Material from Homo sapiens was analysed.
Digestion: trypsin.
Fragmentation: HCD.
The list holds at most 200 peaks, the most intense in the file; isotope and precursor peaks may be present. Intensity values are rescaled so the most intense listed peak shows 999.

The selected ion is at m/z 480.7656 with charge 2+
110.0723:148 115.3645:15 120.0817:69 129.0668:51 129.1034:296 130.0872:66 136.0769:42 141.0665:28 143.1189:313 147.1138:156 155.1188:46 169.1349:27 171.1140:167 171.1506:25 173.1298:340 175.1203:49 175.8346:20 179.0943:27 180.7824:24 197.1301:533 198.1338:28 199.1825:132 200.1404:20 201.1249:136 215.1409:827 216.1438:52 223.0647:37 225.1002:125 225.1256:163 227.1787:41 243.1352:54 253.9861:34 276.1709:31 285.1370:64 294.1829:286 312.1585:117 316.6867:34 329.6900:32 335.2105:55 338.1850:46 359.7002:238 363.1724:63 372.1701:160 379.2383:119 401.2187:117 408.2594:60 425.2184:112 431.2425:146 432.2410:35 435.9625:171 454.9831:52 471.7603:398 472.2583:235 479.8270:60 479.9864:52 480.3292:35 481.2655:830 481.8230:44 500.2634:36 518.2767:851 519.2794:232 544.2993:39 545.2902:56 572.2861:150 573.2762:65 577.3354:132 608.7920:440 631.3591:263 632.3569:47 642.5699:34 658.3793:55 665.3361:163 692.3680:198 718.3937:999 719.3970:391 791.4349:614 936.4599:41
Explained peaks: 147.1138 -> y1 +K; 294.1829 -> y2 +F; 431.2425 -> y3 +H; 518.2767 -> y4 +S; 631.3591 -> y5 +I; 718.3937 -> y6 +S; 359.7002 -> y6²⁺; 243.1352 -> b2 +Q[Deamidated]L; 129.1034 -> y1-H2O; 130.0872 -> y1-NH3; 276.1709 -> y2-H2O; 500.2634 -> y4-H2O; 225.1256 -> b2-H2O; 312.1585 -> b3-H2O; 215.1409 -> a2; 471.7603 -> prec-H2O²⁺; 173.1298 -> internal-LS-CO; 201.1249 -> internal-LS; 225.1002 -> internal-SH; 285.1370 -> internal-HF; 338.1850 -> internal-ISH; 372.1701 -> internal-SHF; 425.2184 -> internal-SISH; 110.0723 -> H immonium; 120.0817 -> F immonium; 216.1438 -> a2 M+1; 472.2583 -> prec-H2O²⁺ M+1; 519.2794 -> y4 M+1; 632.3569 -> y5 M+1; 719.3970 -> y6 M+1
Peptide call: Q[Deamidated]LSISHFK (99%)
Modified residues: deamidation on Q1
Mass error: +9.4 ppm
Taxon: Homo sapiens
Observed mass: 959.517 Da